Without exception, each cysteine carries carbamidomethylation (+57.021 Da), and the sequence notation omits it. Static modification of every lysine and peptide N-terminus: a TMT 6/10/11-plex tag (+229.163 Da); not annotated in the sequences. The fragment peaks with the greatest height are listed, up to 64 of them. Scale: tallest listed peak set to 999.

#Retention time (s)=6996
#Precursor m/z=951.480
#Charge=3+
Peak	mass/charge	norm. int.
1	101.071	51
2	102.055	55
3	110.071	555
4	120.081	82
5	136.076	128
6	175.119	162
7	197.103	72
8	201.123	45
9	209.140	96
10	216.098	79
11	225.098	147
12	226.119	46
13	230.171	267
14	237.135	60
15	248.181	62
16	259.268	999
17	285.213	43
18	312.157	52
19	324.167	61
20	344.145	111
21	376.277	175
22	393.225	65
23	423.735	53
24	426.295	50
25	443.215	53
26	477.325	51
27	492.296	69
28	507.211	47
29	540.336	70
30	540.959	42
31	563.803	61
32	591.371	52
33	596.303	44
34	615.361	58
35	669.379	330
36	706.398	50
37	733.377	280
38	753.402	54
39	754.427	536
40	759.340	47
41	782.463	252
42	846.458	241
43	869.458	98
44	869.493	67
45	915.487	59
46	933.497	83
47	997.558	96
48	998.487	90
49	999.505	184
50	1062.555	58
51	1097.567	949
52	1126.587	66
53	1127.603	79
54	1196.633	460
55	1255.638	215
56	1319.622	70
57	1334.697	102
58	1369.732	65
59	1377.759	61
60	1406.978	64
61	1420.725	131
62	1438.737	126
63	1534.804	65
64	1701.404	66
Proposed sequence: M(ox)LNELSQEELSHVVEDVYVFAR
Certainty: 99%
Mods: oxidation on M1
Chemical formula: C123[13C]4H199N30[15N]O41S
Theoretical neutral mass: 2851.4265 Da
Matched intensity: 68%
Bonds covered: 12 of 21
Species: Bacillus subtilis
Precursor neutral mass: 2851.418 Da
Marked peaks: 101.071 (Q immonium) | 102.055 (E immonium) | 110.071 (H immonium) | 120.081 (F immonium) | 136.076 (Y immonium) | 175.119 (y1) | 197.103 (SH-CO internal) | 201.123 (LS internal) | 209.140 (HV-CO internal) | 216.098 (SQ internal) | 225.098 (SH internal) | 230.171 (cleaved tag) | 237.135 (HV internal) | 324.167 (SHV internal) | 344.145 (VED internal) | 393.225 (y3) | 426.295 (b2-CH4SO) | 443.215 (VVED internal) | 492.296 (y4) | 507.211 (EDVY internal) | 540.336 (b3-CH4SO) | 669.379 (b4-CH4SO) | 733.377 (b4) | 754.427 (y6) | 782.463 (b5-CH4SO) | 846.458 (b5) | 869.458 (y7) | 869.493 (b6-CH4SO) | 915.487 (b6-H2O) | 933.497 (b6) | 997.558 (b7-CH4SO) | 998.487 (y8) | 1097.567 (y9) | 1196.633 (y10) | 1255.638 (b9-CH4SO) | 1420.725 (y12)

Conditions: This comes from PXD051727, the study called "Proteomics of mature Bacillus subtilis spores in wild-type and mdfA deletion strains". The specimen is from Bacillus subtilis PY79. Sample conditions: strain: PY79; material: mature spores; extract: high pH reversed-phase peptide fraction; fraction: 3. Protease used: trypsin. What were the spectra measured on? Orbitrap Fusion.